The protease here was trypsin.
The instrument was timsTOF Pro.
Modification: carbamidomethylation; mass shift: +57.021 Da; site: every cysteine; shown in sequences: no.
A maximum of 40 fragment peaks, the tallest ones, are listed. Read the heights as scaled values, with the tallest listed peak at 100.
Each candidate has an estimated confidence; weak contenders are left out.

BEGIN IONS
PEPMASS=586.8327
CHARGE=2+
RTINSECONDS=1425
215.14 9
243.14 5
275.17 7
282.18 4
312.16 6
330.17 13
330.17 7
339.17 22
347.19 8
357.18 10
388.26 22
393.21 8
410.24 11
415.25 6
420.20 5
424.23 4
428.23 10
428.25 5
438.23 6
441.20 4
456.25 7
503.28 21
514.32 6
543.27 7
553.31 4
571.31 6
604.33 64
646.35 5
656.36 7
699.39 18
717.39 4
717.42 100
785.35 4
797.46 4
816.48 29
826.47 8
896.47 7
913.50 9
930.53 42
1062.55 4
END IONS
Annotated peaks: 243.14 (b2), 275.17 (y2), 312.16 (internal LTD-18), 330.17 (internal LTD), 339.17 (b3-18), 357.18 (b3), 388.26 (y3), 428.25 (a4), 438.23 (b4-18), 456.25 (b4), 503.28 (y4), 604.33 (y5), 717.42 (y6), 816.48 (y7), 913.50 (y8-17), 930.53 (y8)
First choice: ELNVLTDLQK - almost certain, 99%
PTMs: none; Molecular formula: C51H89N13O18; Share of listed intensity explained: 70%; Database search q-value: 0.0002; Protein match: Gamete egress and sporozoite traversal protein (PBANKA_1312700, A0A509APL4); Precursor neutral mass: 1171.651 Da; Order not shown by the fragments: E1-L2, Q9-K10